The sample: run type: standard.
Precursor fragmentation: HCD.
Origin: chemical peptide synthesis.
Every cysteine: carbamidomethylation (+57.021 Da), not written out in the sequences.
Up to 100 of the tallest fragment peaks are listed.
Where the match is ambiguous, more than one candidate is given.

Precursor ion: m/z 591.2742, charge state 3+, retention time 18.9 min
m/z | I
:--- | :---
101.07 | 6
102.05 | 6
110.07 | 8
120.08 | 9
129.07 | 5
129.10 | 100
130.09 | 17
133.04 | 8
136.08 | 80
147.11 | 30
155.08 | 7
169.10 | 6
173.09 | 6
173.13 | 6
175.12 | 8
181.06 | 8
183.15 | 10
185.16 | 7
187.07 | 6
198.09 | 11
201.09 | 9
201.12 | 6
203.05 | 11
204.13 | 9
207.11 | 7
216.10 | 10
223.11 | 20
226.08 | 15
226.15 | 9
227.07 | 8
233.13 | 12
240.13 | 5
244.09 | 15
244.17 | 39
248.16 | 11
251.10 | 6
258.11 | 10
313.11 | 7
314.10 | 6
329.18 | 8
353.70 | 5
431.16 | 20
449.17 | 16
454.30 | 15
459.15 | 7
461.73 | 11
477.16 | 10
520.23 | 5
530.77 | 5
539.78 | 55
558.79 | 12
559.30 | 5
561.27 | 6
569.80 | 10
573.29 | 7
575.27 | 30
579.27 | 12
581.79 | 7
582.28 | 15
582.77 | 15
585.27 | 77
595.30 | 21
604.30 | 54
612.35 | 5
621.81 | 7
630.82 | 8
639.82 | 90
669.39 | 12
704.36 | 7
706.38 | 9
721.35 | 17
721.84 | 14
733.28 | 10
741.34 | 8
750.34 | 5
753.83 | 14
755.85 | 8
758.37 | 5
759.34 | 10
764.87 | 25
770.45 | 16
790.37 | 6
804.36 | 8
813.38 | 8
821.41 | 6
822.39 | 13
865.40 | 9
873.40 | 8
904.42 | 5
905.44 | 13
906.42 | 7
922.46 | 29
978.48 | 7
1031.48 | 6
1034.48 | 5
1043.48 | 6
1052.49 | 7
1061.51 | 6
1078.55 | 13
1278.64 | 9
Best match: QDSYAEGVTDRTSNTK (near certain, 99%)
Modified residues: none
Formula: C71H114N22O31
Theoretical neutral mass: 1770.8020 Da
Precursor mass error: -0.7 ppm
Cleavages seen: 11 of 15
Peaks accounted for: a1 = 101.07, immonium E = 102.05, y1-H2O = 129.10, y1-NH3 = 130.09, immonium Y = 136.08, y1 = 147.11, y3-NH3++ = 173.09, int VT-CO = 173.13, int EG = 187.07, int AE = 201.09, int VT = 201.12, a2 = 216.10, int SY-CO = 223.11, b2-H2O = 226.08, b2-NH3 = 227.07, b2 = 244.09, y2 = 248.16, int SY = 251.10, int AEG = 258.11, b3-H2O = 313.11, b3-NH3 = 314.10, y6++ = 353.70, y8++ = 461.73, b4-NH3 = 477.16, y10-H2O++ = 530.77, y10++ = 539.78, prec-H2O+++ = 585.27, y11-H2O++ = 595.30, y11++ = 604.30, y12-H2O++ = 630.82, y12++ = 639.82, y6 = 706.38, y13++ = 721.35, b7-H2O = 733.28, b14-H2O++ = 753.83, y14-H2O++ = 755.85, y14++ = 764.87, b15-H2O++ = 804.36, y15-H2O++ = 813.38, y7 = 821.41, y15++ = 822.39, y8-NH3 = 905.44, y8 = 922.46, y10-NH3 = 1061.51, y10 = 1078.55, y12 = 1278.64